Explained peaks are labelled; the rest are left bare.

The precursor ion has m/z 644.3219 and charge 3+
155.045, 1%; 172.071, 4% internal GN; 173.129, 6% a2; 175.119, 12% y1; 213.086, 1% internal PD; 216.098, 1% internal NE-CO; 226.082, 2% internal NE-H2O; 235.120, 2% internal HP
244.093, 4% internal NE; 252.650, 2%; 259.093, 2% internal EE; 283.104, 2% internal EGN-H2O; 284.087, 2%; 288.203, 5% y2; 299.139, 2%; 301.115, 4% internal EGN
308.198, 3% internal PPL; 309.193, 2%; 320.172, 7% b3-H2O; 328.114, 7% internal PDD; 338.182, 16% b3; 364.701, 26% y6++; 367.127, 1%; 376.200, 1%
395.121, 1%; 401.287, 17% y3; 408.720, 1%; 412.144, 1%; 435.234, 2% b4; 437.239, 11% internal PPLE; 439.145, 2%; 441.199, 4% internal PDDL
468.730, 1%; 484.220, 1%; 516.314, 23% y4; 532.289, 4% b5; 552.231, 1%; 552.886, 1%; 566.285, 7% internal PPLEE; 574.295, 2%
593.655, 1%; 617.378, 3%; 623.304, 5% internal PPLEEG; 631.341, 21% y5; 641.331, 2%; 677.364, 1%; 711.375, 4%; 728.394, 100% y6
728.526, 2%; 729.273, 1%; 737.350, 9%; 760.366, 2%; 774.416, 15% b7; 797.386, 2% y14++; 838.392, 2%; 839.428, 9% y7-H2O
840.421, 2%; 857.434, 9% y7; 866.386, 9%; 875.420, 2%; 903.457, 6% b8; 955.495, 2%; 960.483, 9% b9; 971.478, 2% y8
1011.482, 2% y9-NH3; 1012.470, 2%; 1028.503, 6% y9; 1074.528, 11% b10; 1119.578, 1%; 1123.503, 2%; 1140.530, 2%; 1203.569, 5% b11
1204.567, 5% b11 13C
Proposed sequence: SIHPPLEEGNEPDDLIR 0.99
Modifications: none; Theoretical neutral mass: 1929.9432 Da; Error: +0.3 ppm; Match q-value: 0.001; Source protein: Methyl-coenzyme M reductase subunit gamma (MMINT_15650, R9T7E3); Protein positions: 54-70; Stretches of unproven order: S1-H3, L6-E7

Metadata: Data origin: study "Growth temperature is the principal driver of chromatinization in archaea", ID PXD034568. Recorded for this sample: organism: Methanomassiliicoccus luminyensis; strain: DSM 25720; material: cells; extract: whole cell extract; time: 10 days growth. The proteins were cleaved with trypsin. Fragment spectra were generated by HCD and measured on Q Exactive.